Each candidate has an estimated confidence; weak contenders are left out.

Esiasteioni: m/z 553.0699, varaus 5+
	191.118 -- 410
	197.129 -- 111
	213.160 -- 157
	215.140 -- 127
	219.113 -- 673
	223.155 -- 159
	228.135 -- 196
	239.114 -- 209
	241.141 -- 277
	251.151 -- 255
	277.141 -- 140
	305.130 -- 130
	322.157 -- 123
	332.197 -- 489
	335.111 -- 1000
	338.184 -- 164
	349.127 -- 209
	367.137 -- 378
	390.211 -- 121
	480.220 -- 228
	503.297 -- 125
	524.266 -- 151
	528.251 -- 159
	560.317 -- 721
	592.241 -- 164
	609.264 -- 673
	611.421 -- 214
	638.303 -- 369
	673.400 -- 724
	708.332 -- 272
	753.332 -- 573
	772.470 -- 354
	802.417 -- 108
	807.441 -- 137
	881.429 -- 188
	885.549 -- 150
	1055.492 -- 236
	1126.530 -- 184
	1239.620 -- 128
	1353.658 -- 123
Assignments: [(609.26, "b_5"), (753.33, "y_5"), (367.14, "b_3"), (638.30, "y_4"), (708.33, "b_6"), (1055.49, "y_8"), (480.22, "b_4"), (349.13, "b_3-H2O"), (881.43, "y_6"), (1126.53, "y_9"), (338.18, "y_2"), (592.24, "b_5-NH3"), (528.25, "y_8++"), (524.27, "y_3"), (1239.62, "y_10"), (1353.66, "y_11")]
Top candidate: NDHIEVWYTHLNLASSKDNWYR - almost certain, 99%
Elemental formula: C125H177N35O37; Bonds covered: 13 of 21; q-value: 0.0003; Precursor neutral mass: 2760.313 Da; Order not shown by the fragments: N1-H3, W7-L11, Y21-R22

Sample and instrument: The sample material stems from Nitrospira moscoviensis. Sample details: strain: M-1; genome: NZ_CP011801.1; material: cells; medium: NOB mineral salts medium with nitrite; setting: membrane bioreactor, steady state; extract: membrane protein fraction (DDM solubilised). Enzyme: trypsin. Analysis was carried out on Q Exactive.